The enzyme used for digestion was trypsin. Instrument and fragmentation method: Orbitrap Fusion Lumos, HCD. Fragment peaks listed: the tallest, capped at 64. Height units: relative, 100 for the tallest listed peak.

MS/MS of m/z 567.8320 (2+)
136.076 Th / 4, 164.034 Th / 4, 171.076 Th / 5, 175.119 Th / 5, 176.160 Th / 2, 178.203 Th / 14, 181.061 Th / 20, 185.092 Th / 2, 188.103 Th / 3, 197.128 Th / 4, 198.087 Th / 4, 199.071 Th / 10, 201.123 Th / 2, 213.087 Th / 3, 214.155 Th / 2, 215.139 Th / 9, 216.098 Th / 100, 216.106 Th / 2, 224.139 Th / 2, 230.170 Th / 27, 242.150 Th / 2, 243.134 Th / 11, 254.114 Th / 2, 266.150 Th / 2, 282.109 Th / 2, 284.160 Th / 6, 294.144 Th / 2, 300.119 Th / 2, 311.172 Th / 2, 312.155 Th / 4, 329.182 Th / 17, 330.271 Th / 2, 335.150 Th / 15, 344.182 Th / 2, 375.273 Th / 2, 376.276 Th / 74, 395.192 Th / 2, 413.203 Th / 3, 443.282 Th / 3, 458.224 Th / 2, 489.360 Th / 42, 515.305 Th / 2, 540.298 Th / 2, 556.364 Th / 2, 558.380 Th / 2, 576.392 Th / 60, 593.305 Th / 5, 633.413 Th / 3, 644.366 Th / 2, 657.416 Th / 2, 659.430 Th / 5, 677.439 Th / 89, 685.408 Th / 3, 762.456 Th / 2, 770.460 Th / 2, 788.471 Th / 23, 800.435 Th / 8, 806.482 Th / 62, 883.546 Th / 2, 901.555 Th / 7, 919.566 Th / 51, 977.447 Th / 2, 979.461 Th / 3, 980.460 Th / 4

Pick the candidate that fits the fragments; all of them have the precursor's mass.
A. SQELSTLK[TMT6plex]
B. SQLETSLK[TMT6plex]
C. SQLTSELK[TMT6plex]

The peptide is SQLETSLK[TMT6plex] (B). b and y ions matched in the spectrum: 6 for A, 9 for B and 6 for C.

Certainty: firm, 99%
Annotation: 216.10 [b2], 677.44 [y4], 376.28 [y1], 806.48 [y5], 576.39 [y3], 919.57 [y6], 489.36 [y2], 230.17 [whole tag], 788.47 [y5-H2O], 329.18 [b3], 243.13 [int(LE)], 199.07 [b2-NH3], 215.14 [int(LE-CO)], 901.56 [y6-H2O], 659.43 [y4-H2O], 198.09 [b2-H2O], 312.16 [b3-NH3], 188.10 [a2], 344.18 [int(LET)], 558.38 [y3-H2O], 311.17 [b3-H2O], 458.22 [b4], 201.12 [int(SL)], 242.15 [int(QL)], 214.16 [int(QL-CO)], 515.31 [y7-H2O++]